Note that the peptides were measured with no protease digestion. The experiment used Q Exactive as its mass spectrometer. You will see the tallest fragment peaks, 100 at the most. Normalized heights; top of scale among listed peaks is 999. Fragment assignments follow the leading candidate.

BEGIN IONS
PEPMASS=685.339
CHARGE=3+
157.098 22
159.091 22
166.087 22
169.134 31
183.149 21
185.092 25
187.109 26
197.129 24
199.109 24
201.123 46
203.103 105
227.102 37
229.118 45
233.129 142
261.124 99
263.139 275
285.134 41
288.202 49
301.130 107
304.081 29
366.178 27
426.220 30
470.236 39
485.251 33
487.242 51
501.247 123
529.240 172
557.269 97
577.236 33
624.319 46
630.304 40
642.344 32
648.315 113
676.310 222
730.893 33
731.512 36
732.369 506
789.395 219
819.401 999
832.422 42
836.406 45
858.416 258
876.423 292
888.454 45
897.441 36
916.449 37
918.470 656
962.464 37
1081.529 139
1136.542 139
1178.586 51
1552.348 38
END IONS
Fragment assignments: 166.087 y1 | 263.139 y2 | 732.369 y6 | 819.401 y7 | 918.470 y8 | 1081.529 y9 | 1178.586 y10 | 229.118 b2 | 529.240 b4 | 676.310 b5 | 789.395 b6 | 876.423 b7 | 487.242 b8++ | 1136.542 b9 | 858.416 b7-H2O | 201.123 a2 | 501.247 a4 | 648.315 a5 | 157.098 internal SP-CO | 185.092 internal SP | 187.109 internal VS | 233.129 internal PY-CO | 261.124 internal PY | 285.134 internal HF | 301.130 internal YH | 470.236 internal SPRE | 485.251 internal HFLS
Proposed sequence: VEYHFLSPYVSPRESPF
Est. probability: 99%
Formula: C98H136N22O27
Calculated mass: 2052.9945 Da
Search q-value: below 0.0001
Protein: Transferrin receptor protein 1 (Tfrc, Q62351)
Neutral mass: 2052.995 Da
Residues whose order the peaks leave open: V1-E2, Y3-H4, P12-S15